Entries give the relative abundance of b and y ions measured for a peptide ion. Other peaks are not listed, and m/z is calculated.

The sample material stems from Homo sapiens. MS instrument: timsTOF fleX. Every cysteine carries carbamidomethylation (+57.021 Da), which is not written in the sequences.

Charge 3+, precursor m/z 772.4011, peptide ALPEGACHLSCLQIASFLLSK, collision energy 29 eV
* 234.145 | 39 "y2"
* 460.313 | 72 "y4"
* 503.800 | 36 "y9++"
* 539.282 | 9 "b6"
* 655.305 | 79 "b12++"
* 694.413 | 54 "y6"
* 719.334 | 53 "b13++"
* 765.451 | 42 "y7"
* 775.876 | 77 "b14++"
* 811.395 | 70 "b15++"
* 854.911 | 66 "b16++"
* 878.535 | 68 "y8"
* 949.456 | 28 "b9"
* 952.990 | 100 "y17++"
* 1006.593 | 22 "y9"
* 1017.511 | 75 "y18++"
* 1041.529 | 86 "b19++"
* 1066.037 | 73 "y19++"
* 1085.045 | 30 "b20++"

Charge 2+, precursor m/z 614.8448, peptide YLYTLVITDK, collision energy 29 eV
* 277.155 | 78 "b2"
* 440.218 | 47 "b3"
* 476.271 | 40 "y4"
* 541.266 | 43 "b4"
* 575.340 | 57 "y5"
* 654.350 | 51 "b5"
* 688.424 | 54 "y6"
* 789.472 | 76 "y7"
* 952.535 | 100 "y8"
* 1065.619 | 46 "y9"

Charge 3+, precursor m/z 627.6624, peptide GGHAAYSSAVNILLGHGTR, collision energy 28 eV
* 252.109 | 46 "b3"
* 394.183 | 39 "b5"
* 401.678 | 100 "b9++"
* 433.764 | 56 "y8++"
* 451.212 | 43 "b10++"
* 470.247 | 39 "y4"
* 508.233 | 65 "b11++"
* 527.268 | 99 "y5"
* 557.247 | 39 "b6"
* 564.775 | 43 "b12++"
* 621.317 | 59 "b13++"
* 640.353 | 63 "y6"
* 644.279 | 63 "b7"
* 662.870 | 68 "y13++"
* 731.311 | 44 "b8"
* 744.402 | 55 "y14++"
* 753.437 | 27 "y7"
* 774.900 | 34 "b16++"
* 779.920 | 31 "y15++"
* 802.348 | 29 "b9"
* 815.439 | 20 "y16++"
* 866.521 | 18 "y8"
* 901.416 | 21 "b10"
* 980.564 | 8 "y9"
* 1015.459 | 29 "b11"
* 1079.632 | 17 "y10"
* 1128.543 | 19 "b12"

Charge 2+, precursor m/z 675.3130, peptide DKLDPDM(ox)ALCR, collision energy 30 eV
* 357.213 | 67 "b3"
* 472.240 | 45 "b4"
* 519.271 | 85 "y4"
* 569.293 | 100 "b5"
* 666.306 | 58 "y5"
* 684.320 | 90 "b6"
* 781.333 | 44 "y6"
* 878.386 | 75 "y7"
* 993.413 | 29 "y8"
* 1106.497 | 70 "y9"

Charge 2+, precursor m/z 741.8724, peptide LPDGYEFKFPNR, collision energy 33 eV
* 386.215 | 64 "y3"
* 533.283 | 67 "y4"
* 661.378 | 51 "y5"
* 675.298 | 46 "b6"
* 808.446 | 90 "y6"
* 822.367 | 66 "b7"
* 937.489 | 100 "y7"
* 950.462 | 90 "b8"
* 1097.530 | 33 "b9"
* 1100.552 | 43 "y8"
* 1157.574 | 24 "y9"
* 1272.601 | 11 "y10"

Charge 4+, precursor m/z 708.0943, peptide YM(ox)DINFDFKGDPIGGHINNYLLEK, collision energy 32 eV
* 426.133 | 81 "b3"
* 539.217 | 61 "b4"
* 665.387 | 75 "y5"
* 734.401 | 100 "y13++"
* 800.328 | 65 "b6"
* 820.426 | 67 "y15++"
* 912.406 | 88 "b16++"
* 915.355 | 83 "b7"
* 1006.557 | 50 "y8"
* 1164.523 | 73 "b20++"

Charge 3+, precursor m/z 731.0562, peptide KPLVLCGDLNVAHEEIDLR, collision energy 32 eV
* 288.203 | 39 "y2"
* 339.239 | 100 "b3"
* 403.230 | 63 "y3"
* 438.307 | 30 "b4"
* 516.314 | 42 "y4"
* 551.392 | 37 "b5"
* 645.357 | 80 "y5"
* 709.385 | 67 "b13++"
* 711.422 | 45 "b6"
* 740.873 | 40 "y13++"
* 774.399 | 44 "y6"
* 820.888 | 44 "y14++"
* 877.431 | 58 "y15++"
* 883.471 | 50 "b8"
* 911.458 | 50 "y7"
* 926.965 | 77 "y16++"
* 952.483 | 9 "b17++"
* 982.495 | 69 "y8"
* 983.507 | 38 "y17++"
* 1032.033 | 98 "y18++"
* 1081.564 | 31 "y9"
* 1110.598 | 46 "b10"
* 1280.703 | 17 "b12"